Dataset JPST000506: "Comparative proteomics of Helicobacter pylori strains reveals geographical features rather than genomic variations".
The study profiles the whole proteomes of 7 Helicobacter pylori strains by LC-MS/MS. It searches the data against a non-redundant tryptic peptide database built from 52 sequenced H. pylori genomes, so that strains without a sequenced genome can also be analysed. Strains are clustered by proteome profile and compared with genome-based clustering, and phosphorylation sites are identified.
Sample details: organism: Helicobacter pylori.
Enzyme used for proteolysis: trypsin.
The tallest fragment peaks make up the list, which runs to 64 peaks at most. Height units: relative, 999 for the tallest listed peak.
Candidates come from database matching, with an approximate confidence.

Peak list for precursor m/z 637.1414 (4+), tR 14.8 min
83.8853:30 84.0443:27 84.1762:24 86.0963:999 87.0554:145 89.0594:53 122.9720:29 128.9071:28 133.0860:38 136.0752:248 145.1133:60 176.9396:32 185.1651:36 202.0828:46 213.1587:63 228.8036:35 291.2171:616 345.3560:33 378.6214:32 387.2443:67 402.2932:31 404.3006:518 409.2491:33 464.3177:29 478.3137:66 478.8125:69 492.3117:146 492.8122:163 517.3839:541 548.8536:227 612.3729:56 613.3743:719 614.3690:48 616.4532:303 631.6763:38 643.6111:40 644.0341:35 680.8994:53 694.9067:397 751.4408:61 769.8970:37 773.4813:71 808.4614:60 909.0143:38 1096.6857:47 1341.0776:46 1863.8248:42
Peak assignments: 291.2171 y1 +K[iTRAQ4plex] | 404.3006 y2 +L | 517.3839 y3 +L | 616.4532 y4 +V | 773.4813 b4 | 387.2443 b4++ | 492.3117 b6++ +PI | 1096.6857 b7 +I | 548.8536 b7++ | 613.3743 b8++ +E | 694.9067 b9++ +Y | 751.4408 b10++ +L | 808.4614 b11++ +N | 909.0143 b13++ +SN | 185.1651 internal IV-CO | 202.0828 internal NS | 213.1587 internal IV | 84.0443 immonium E-H2O | 86.0963 immonium L/I | 87.0554 immonium N | 136.0752 immonium Y | 492.8122 b6++ iso1
Top candidate: [iTRAQ4plex]-LNK[iTRAQ4plex]EPIIEYLNSNIVLLK[iTRAQ4plex] (almost certain, 99%)
Modifications: an iTRAQ 4-plex tag on the N-terminus, an iTRAQ 4-plex tag on K3 and an iTRAQ 4-plex tag on K18
Formula: C110[13C]9H201N26[15N]3O31
Monoisotopic mass: 2544.5256 Da
Bond coverage: 12 of 17
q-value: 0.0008
Order not shown by the fragments: L1-E4, P5-I6, S12-N13